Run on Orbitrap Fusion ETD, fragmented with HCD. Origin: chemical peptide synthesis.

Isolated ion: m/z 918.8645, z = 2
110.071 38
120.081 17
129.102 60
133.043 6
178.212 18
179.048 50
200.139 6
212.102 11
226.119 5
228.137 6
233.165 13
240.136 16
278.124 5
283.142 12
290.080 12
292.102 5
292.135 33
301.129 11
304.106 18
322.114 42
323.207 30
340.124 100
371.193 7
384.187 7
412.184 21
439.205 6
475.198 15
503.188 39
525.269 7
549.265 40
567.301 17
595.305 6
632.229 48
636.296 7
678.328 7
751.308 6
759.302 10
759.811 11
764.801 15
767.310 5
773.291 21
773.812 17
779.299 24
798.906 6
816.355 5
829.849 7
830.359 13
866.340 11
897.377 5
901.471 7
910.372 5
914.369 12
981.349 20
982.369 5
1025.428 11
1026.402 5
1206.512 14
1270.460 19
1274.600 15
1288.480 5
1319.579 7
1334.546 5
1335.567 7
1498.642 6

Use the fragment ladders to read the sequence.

Precursor (2+) at m/z 918.8645: neutral mass 1835.714 Da.

Series: y; read from: C-terminus; start: water plus a proton (19.018):
y1 179.048: +160.030 = C(+57.02)
y2 292.135: +113.087 = L/I
y3 439.205: +147.070 = F
y4 567.301: +128.096 = K
y? 1334.546: +767.245 = an open gap
End of the y ladder to MH+: 502.18 = an open gap

b series, N-terminal residue first, counted from a proton (1.007):
b? 340.124: +339.117 = an open gap
b? 503.188: +163.064 = Y
b? 632.229: +129.041 = E
b? 779.299: +147.070 = F
b? 866.340: +87.041 = S
b? 981.349: +115.009 = D

From b 981.349, y 567.301 and the neutral mass: 289.08 = a gap that may be C(+57.02) + E (this step gives no order)

That gives <gap 339.117>YEFSD<gap 289.08>KFLC(cam); these steps do not settle the rest. Leu and Ile weigh the same, so both are written L.

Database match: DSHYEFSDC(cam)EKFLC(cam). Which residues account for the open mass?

339.117 = DSH (calculated 339.118)
289.08 = C(cam)E (calculated 289.073)
Peptide mass: 1835.713 Da (calculated).

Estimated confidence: near certain
Interpreted peaks: 179.05 (y1), 292.14 (y2), 439.21 (y3), 567.30 (y4), 1334.55 (y10), 340.12 (b3), 503.19 (b4), 632.23 (b5), 779.30 (b6), 866.34 (b7), 981.35 (b8), 1270.46 (b10), 773.29 (b12²⁺), 829.85 (b13²⁺), 678.33 (y5-H2O), 322.11 (b3-H2O), 764.80 (b12-NH3²⁺), 475.20 (a4), 751.31 (a6), 910.37 (prec-NH3²⁺), 290.08 (internal-C(cam)E), 301.13 (internal-HY), 110.07 (imm H), 120.08 (imm F), 133.04 (imm C(cam)), 830.36 (b13²⁺+i), 982.37 (b8+i), 1335.57 (y10+i)